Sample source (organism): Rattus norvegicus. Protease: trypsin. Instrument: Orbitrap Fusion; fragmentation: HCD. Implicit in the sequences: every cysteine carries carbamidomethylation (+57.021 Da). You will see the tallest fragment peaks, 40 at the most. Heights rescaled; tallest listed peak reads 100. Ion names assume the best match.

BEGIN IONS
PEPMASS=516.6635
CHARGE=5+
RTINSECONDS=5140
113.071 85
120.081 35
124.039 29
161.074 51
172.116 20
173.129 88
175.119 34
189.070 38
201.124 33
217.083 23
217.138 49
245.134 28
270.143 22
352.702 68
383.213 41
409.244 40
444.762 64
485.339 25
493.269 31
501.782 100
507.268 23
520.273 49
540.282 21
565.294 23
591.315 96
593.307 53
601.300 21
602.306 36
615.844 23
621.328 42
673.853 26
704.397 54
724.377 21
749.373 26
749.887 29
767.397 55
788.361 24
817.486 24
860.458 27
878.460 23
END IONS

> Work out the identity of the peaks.
mz,ion
175.119,y1+
383.213,y3+
520.273,y4+
591.315,y5+
704.397,y6+
352.702,y6++
817.486,y7+
409.244,y7++
444.762,y8++
501.782,y9++
615.844,y11++
767.397,y14++
602.306,y17+++
189.070,b2+
493.269,y9-NH3++
161.074,a2+
173.129,internal-SI-CO
201.124,internal-SI
217.083,internal-TD

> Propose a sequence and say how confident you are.
GMSISDLAGTLSTDDLNALIAHAHR
P(correct): 99%

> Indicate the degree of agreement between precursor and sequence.
Calculation gives m/z 516.6635, hence an error of +0.1 ppm.

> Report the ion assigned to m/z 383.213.
The peak at m/z 383.213 is y3+: the last 3 residues (AHR), charge 1+.